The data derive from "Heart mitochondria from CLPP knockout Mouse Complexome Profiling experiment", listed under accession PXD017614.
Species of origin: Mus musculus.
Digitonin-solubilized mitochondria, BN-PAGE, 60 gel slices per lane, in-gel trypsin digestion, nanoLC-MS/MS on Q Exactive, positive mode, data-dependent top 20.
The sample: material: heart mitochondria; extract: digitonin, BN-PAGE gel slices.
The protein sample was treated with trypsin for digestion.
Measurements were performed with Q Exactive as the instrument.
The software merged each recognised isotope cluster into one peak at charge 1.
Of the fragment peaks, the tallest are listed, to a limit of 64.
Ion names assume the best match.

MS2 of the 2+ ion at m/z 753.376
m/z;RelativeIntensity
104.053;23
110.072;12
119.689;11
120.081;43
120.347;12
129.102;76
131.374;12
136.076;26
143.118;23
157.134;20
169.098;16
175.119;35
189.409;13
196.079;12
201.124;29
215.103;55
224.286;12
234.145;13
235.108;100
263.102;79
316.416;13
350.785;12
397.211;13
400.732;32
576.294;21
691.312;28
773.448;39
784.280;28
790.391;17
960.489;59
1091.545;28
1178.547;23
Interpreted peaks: 175.12 -> y1 | 576.29 -> y4 | 691.31 -> y5 | 790.39 -> y6 | 960.49 -> y8 | 1091.55 -> y9 | 1178.55 -> y10 | 215.10 -> b2 | 397.21 -> b4-H2O | 104.05 -> Imm-M
Peptide: VDISMGLVDC(cam)IQR (confidence 99%)
Modified residues: carbamidomethylation on C10
Molecular formula: C62H108N18O21S2
Cleavages seen: 8 of 12
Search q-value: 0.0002
Species: Mus musculus
Order not fixed by the main ion series: V1-D2, G6-L7, C10-Q12